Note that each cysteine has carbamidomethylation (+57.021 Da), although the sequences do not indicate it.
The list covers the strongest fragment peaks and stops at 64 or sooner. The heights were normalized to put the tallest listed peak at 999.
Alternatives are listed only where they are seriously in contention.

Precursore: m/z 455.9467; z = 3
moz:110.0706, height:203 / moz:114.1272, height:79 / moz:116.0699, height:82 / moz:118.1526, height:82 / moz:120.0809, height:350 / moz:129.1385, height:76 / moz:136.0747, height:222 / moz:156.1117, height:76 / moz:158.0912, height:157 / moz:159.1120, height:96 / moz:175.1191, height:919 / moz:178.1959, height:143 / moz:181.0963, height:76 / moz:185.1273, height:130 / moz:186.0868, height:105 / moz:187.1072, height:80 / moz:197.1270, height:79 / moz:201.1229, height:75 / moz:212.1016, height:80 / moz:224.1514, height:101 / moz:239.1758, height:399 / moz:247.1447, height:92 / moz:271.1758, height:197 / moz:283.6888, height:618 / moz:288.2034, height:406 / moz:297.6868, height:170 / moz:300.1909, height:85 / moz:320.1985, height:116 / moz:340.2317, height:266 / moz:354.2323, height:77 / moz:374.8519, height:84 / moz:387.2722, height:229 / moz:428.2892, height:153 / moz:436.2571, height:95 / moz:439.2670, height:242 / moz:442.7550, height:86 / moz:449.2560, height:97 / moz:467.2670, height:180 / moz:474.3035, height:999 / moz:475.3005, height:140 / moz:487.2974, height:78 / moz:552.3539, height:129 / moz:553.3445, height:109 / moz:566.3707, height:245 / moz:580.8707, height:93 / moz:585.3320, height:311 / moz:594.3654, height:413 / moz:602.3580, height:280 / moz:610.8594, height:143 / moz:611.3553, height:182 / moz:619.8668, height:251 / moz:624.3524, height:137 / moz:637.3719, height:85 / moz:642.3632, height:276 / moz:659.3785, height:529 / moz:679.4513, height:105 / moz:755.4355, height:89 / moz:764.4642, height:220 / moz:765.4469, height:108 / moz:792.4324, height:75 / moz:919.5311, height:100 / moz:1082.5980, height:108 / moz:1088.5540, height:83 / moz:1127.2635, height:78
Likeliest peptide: [+28.0313]-VK[+28.0313]YFLGQSVLR 0.90
Theoretical neutral mass: 1364.8180 Da; Mass error: +0.2 ppm; Bond coverage: 10 of 10; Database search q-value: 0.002; Protein: PRELI domain-containing protein 1, mitochondrial (Prelid1, Q8R107); Order taken from the database: none
Peaks accounted for:
moz:110.0706, height:203, assignment:? / moz:114.1272, height:79, assignment:? / moz:116.0699, height:82, assignment:? / moz:118.1526, height:82, assignment:? / moz:120.0809, height:350, assignment:immonium F / moz:129.1385, height:76, assignment:? / moz:136.0747, height:222, assignment:immonium Y / moz:156.1117, height:76, assignment:? / moz:158.0912, height:157, assignment:y1-NH3 / moz:159.1120, height:96, assignment:int. SV-CO / moz:175.1191, height:919, assignment:y1 / moz:178.1959, height:143, assignment:? / moz:181.0963, height:76, assignment:? / moz:185.1273, height:130, assignment:? / moz:186.0868, height:105, assignment:int. GQ / moz:187.1072, height:80, assignment:int. SV / moz:197.1270, height:79, assignment:? / moz:201.1229, height:75, assignment:? / moz:212.1016, height:80, assignment:? / moz:224.1514, height:101, assignment:b3++ / moz:239.1758, height:399, assignment:? / moz:247.1447, height:92, assignment:? / moz:271.1758, height:197, assignment:y2-NH3 / moz:283.6888, height:618, assignment:? / moz:288.2034, height:406, assignment:y2 / moz:297.6868, height:170, assignment:b4++ / moz:300.1909, height:85, assignment:int. SVL / moz:320.1985, height:116, assignment:int. K[+28.0313]Y / moz:340.2317, height:266, assignment:? / moz:354.2323, height:77, assignment:b5++ / moz:374.8519, height:84, assignment:? / moz:387.2722, height:229, assignment:y3 / moz:428.2892, height:153, assignment:? / moz:436.2571, height:95, assignment:? / moz:439.2670, height:242, assignment:? / moz:442.7550, height:86, assignment:? / moz:449.2560, height:97, assignment:? / moz:467.2670, height:180, assignment:int. K[+28.0313]YF / moz:474.3035, height:999, assignment:y4 / moz:475.3005, height:140, assignment:? / moz:487.2974, height:78, assignment:? / moz:552.3539, height:129, assignment:? / moz:553.3445, height:109, assignment:? / moz:566.3707, height:245, assignment:a4 / moz:580.8707, height:93, assignment:? / moz:585.3320, height:311, assignment:y5-NH3 / moz:594.3654, height:413, assignment:b4 / moz:602.3580, height:280, assignment:y5 / moz:610.8594, height:143, assignment:y10-H2O++ / moz:611.3553, height:182, assignment:y10-NH3++ / moz:619.8668, height:251, assignment:y10++ / moz:624.3524, height:137, assignment:? / moz:637.3719, height:85, assignment:? / moz:642.3632, height:276, assignment:y6-NH3 / moz:659.3785, height:529, assignment:y6 / moz:679.4513, height:105, assignment:? / moz:755.4355, height:89, assignment:y7-NH3 / moz:764.4642, height:220, assignment:b6 / moz:765.4469, height:108, assignment:? / moz:792.4324, height:75, assignment:? / moz:919.5311, height:100, assignment:y8 / moz:1082.5980, height:108, assignment:y9 / moz:1088.5540, height:83, assignment:? / moz:1127.2635, height:78, assignment:?

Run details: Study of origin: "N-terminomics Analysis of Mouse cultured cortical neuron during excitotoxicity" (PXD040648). The sample was sourced from Mus musculus. Conditions of this sample: strain: C57BL/6; material: primary cortical neurons (embryonic, 7 days in vitro); medium: neurobasal medium with B27; extract: N-terminal peptide enrichment (TAILS); fraction: fraction 2. Peptides were generated by digestion with trypsin. Spectra were acquired by HCD fragmentation; the instrument was LTQ Orbitrap.